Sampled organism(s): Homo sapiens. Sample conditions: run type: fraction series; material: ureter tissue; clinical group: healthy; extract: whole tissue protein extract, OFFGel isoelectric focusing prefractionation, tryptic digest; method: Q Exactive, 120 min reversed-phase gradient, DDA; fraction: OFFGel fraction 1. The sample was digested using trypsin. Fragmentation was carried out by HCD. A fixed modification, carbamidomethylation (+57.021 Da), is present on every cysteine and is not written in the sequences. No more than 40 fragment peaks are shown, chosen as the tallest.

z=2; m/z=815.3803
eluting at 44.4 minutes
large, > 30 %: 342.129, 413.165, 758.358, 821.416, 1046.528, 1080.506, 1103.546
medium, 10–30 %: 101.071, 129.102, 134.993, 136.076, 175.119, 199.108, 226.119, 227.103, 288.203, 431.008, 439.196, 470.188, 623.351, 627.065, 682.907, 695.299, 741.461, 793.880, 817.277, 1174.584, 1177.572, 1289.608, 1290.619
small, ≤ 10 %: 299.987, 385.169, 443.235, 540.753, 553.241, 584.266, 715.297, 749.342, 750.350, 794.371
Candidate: (+43.01)-APEDAGPQPGSYEIR
Confidence: firm, 99%
Elemental formula: C69H104N20O26 | Share of listed intensity explained: 65% | Cleavages seen: 8 of 14 | Protein match: Heme-binding protein 2 (HEBP2, Q9Y5Z4) | Residues: 27-41 | Taxon: Homo sapiens | Observed mass: 1628.746 Da
Assignments:
821.416 → y(7)+
758.358 → y(14)++
1103.546 → y(10)+
1046.528 → y(9)+
342.129 → int. PED
413.165 → int. PEDA
136.076 → immonium Y
227.103 → int. PE
470.188 → int. PEDAG
1174.584 → y(11)+
1290.619 → y(12)+ isotope
175.119 → y(1)+
1289.608 → y(12)+
101.071 → immonium Q
288.203 → y(2)+
199.108 → int. PE-CO
226.119 → int. PQ